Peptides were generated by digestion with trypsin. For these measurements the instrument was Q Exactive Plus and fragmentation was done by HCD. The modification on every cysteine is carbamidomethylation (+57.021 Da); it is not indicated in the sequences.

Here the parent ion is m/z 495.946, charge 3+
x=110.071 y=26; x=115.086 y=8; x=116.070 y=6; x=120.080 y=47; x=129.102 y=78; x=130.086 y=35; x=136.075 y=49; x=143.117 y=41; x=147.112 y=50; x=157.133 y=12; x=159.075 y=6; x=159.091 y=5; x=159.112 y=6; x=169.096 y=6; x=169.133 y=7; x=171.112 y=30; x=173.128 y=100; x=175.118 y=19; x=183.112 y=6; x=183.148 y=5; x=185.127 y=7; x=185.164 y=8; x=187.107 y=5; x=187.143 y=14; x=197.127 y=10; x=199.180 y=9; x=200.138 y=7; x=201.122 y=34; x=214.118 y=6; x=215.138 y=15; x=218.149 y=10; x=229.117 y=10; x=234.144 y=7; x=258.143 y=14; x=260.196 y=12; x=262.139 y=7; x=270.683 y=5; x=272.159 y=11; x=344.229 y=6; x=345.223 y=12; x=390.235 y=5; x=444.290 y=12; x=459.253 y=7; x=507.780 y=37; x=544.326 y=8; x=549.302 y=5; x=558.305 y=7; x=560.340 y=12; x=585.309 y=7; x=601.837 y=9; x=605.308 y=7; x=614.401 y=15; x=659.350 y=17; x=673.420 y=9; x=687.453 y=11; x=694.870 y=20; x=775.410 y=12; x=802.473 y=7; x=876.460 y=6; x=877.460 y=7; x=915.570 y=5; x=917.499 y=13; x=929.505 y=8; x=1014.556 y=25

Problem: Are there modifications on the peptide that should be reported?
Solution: Modifications to report: none.

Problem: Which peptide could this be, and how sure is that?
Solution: SLGLTPDDVRVVSK (secure)

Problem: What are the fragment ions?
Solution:
y(1)-H2O 129.102
y(1)-NH3 130.086
y(1) 147.112
a(2) 173.128
b(2)-H2O 183.112
b(2) 201.122
y(2) 234.144
b(3) 258.143
int(GLT) 272.159
y(6)++ 344.229
y(8)++ 459.253
y(9)++ 507.780
y(10)-H2O++ 549.302
y(10)++ 558.305
y(6) 687.453
y(7) 802.473
y(8) 917.499
y(9) 1014.556

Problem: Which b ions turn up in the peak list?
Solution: b2 and b3.